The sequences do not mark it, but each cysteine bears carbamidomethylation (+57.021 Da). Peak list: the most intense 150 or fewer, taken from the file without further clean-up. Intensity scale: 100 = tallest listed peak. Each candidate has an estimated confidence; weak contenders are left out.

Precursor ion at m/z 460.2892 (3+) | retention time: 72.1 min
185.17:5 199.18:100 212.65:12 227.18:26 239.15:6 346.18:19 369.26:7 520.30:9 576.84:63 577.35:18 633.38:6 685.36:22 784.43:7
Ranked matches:
#1 LIIVRVPLEGGGR, secure
Modifications: none | Monoisotopic mass: 1377.8456 Da | Precursor error: +0.1 ppm | Backbone bonds with an ion: 6 of 12 | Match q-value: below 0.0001 | Residues the ladder does not order: V4-R5, P7-E9, G10-R13
Assignments: y(4) 346.18 | y(7) 685.36 | y(8) 784.43 | y(10)(2+) 520.30 | y(11)(2+) 576.84 | y(12)(2+) 633.38 | b(2) 227.18 | a(2) 199.18 | y(11)(2+) 13C 577.35

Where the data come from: Taxonomy: Microbacterium sp. The sample: strain: Viu2A. The digest was prepared with trypsin. The instrument was Q Exactive HF.